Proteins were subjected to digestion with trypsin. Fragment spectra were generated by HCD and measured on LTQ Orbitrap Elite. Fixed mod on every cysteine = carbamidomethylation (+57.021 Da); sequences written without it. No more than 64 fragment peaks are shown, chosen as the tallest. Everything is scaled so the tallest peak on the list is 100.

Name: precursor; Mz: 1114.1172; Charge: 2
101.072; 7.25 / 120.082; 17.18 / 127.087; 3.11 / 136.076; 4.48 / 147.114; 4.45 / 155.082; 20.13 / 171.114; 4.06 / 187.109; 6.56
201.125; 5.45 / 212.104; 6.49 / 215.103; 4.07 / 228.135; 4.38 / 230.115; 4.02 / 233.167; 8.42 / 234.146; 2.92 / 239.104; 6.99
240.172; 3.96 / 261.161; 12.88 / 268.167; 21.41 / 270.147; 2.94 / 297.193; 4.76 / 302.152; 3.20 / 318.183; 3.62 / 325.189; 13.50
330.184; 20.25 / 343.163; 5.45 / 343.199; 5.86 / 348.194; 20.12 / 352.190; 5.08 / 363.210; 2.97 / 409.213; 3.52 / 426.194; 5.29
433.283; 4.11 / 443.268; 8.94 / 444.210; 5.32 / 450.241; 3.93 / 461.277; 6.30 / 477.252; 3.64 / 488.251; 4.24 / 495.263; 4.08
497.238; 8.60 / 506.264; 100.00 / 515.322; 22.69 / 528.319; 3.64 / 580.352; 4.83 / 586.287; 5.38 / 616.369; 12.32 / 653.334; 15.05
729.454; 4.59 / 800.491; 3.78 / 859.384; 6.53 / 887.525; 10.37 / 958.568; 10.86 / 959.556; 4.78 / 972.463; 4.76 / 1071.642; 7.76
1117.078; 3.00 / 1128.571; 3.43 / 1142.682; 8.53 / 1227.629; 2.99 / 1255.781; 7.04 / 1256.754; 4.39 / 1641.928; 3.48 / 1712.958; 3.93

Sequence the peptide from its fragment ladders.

Precursor at m/z 1114.1172 and 2+, hence neutral mass 2226.220 Da.

With water plus a proton (19.018) as the starting point, the y ladder from the C-terminus reads:
y1 147.114: +128.096 = K
y? 515.322: +368.208 = unidentified residues
y? 616.369: +101.047 = T
y? 729.454: +113.085 = L/I
y? 800.491: +71.037 = A
y? 887.525: +87.034 = S
y? 958.568: +71.043 = A
y? 1071.642: +113.074 = L/I
y? 1142.682: +71.040 = A
y? 1255.781: +113.099 = L/I
Subtract the last y ion from the whole peptide (MH+): 971.45 = unidentified residues

b ions read from the N-terminal end; the starting point is a proton (1.007):
b2 215.103: +214.096 = a gap that could be D + V
b3 343.163: +128.060 = Q
b4 444.210: +101.047 = T
b6 586.287: +142.077 = maybe A + A
b? 859.384: +273.097 = a gap that could be C(+57.02) + L/I, or S + W
b? 972.463: +113.079 = L/I

These steps get as far as <214.096>QT<142.077><273.097>LLALASALT<368.208>K, leaving the gaps open. Any L could be I.

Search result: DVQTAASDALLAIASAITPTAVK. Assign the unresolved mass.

214.096 = DV (calculated 214.095)
142.077 = AA (calculated 142.074)
273.097 = SDA (calculated 273.096)
368.208 = PTAV (calculated 368.206)
Its calculated mass is 2226.211 Da, and the precursor gives 2226.220.

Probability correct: 99%
Matched peaks: {"Imm-Q": 101.072, "y1": 147.114, "a2": 187.109, "int(AAS-H2O)": 212.104, "b2": 215.103, "int(AAS)": 230.115, "int(PTA)": 270.147, "b3": 343.163, "int(AIAS)": 343.199, "b4-H2O": 426.194, "b4": 444.210, "b5-H2O": 497.238, "y5": 515.322, "b6": 586.287, "y6": 616.369, "y7": 729.454, "y8": 800.491, "b9": 859.384, "y9": 887.525, "y10": 958.568, "b10": 972.463, "y11": 1071.642, "y12": 1142.682, "y13": 1255.781, "y17": 1641.928}